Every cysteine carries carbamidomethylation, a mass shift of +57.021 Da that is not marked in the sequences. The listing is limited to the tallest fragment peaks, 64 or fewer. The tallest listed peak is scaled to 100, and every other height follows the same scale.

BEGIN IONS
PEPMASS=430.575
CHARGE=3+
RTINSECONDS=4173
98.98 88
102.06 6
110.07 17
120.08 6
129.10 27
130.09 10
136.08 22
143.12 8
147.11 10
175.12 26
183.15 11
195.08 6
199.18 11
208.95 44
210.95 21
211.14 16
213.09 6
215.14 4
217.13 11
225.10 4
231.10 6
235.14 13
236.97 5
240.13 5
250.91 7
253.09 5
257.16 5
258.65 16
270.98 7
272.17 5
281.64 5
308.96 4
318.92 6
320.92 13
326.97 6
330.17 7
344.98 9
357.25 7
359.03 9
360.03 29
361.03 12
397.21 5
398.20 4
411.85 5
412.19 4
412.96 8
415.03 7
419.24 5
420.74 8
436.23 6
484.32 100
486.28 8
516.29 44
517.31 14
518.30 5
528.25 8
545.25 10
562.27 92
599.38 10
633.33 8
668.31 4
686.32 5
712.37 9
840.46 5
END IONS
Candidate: QRYNPFPLVR - 0.90
Chemical formula: C60H92N18O14
Share of listed intensity explained: 30%
Bonds covered: 4 of 9
Taxon: Bacillus atrophaeus
Observed mass: 1288.703 Da
Residues whose order the peaks leave open: Q1-N4, P7-V9
Peak assignments: 120.08 imm. F, 136.08 imm. Y, 175.12 y1, 257.16 y2-NH3, 281.64 b4^2+, 330.17 b5^2+, 484.32 y4, 545.25 b4-NH3, 562.27 b4

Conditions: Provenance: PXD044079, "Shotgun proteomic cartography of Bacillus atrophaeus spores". The sample originates from Bacillus atrophaeus ATCC 9372. Enzymatic digestion was performed using trypsin. Data acquired on Q Exactive HF.